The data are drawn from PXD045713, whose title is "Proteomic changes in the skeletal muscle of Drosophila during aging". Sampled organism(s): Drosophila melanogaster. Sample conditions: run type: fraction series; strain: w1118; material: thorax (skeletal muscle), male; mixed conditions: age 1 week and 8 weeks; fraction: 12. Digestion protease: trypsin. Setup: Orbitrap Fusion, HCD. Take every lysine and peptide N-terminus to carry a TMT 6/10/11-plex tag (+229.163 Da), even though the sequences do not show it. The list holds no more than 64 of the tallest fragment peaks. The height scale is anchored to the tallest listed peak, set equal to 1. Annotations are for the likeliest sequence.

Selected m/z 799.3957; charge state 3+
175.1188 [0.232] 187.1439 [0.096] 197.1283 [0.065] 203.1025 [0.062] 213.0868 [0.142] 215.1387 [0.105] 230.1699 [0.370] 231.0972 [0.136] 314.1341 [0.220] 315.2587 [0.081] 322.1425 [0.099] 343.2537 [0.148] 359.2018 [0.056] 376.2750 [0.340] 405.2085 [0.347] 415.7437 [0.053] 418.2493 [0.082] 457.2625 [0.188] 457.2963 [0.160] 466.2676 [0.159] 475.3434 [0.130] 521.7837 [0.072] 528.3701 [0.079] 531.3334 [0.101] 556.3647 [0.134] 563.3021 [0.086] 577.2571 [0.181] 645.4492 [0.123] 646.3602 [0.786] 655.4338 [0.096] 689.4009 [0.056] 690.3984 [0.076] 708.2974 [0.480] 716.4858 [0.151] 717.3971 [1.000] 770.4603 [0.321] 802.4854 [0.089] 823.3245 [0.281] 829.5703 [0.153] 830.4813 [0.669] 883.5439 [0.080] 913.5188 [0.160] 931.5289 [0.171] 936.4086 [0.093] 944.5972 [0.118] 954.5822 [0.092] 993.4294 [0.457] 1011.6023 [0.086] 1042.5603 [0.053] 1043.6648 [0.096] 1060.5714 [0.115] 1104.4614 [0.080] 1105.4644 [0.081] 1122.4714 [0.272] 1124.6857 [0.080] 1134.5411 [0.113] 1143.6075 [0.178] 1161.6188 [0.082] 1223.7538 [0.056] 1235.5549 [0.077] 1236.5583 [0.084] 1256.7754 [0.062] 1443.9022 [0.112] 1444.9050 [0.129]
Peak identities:
175.12  y1
187.14  LT-CO internal
197.13  LT-H2O internal
203.10  TE-CO internal
213.09  TE-H2O internal
215.14  LT internal
230.17  intact tag
231.10  TE internal
405.21  y3
418.25  b2
531.33  b3
577.26  y5
646.36  b4
689.40  a5
708.30  y6
717.40  b5
802.49  a6
823.32  y7
830.48  b6
913.52  b7-H2O
931.53  b7
936.41  y8
993.43  y9
1042.56  b8-H2O
1060.57  b8
1104.46  y10-H2O
1105.46  y10-H2O 13C
1122.47  y10
1143.61  b9-H2O
1161.62  b9
1235.55  y11
1236.56  y11 13C
Putative IDs:
* TSIDALTETLEGLDMGDTER	confident
Mods: only the fixed ones
Share of listed intensity explained: 65%
Cleavages seen: 16 of 19
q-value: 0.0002
Protein: Dual specificity mitogen-activated protein kinase kinase dSOR1 (Dsor1, Q24324)
Position in protein: 47-66